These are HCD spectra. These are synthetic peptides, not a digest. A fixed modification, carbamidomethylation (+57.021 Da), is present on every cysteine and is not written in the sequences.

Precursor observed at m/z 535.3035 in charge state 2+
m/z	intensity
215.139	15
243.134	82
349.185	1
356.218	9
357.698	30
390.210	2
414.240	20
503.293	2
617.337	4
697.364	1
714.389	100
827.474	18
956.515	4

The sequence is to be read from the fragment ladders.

Precursor m/z 535.3035 at 2+ works out to 1068.592 Da neutral mass.

y-ion series, C-terminus onward, starting at 19.018 (water plus a proton):
y? 390.210: +371.192 = a gap that this step does not resolve
y? 503.293: +113.083 = L/I
y? 617.337: +114.044 = N
y? 714.389: +97.052 = P
y? 827.474: +113.085 = L/I
y? 956.515: +129.041 = E
Last y ion to whole peptide (MH+): 113.08 = L/I

b ions in order from the N-terminus, measured from a proton (1.007):
b2 243.134: +242.127 = a gap that could be E + L/I, or K + N
b3 356.218: +113.084 = L/I

Putting the steps together: LELPNL[371.192 Da]. This is not a full sequence. L stands for leucine or isoleucine, which have the same mass.

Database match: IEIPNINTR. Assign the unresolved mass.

371.192: NTR, 371.192 by calculation
The peptide's calculated mass is 1068.593 Da.

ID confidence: very high
Labelled peaks: 390.210 is y3 | 503.293 is y4 | 617.337 is y5 | 714.389 is y6 | 357.698 is y6(2+) | 827.474 is y7 | 414.240 is y7(2+) | 956.515 is y8 | 243.134 is b2 | 356.218 is b3 | 697.364 is y6-NH3 | 349.185 is y6-NH3(2+) | 215.139 is a2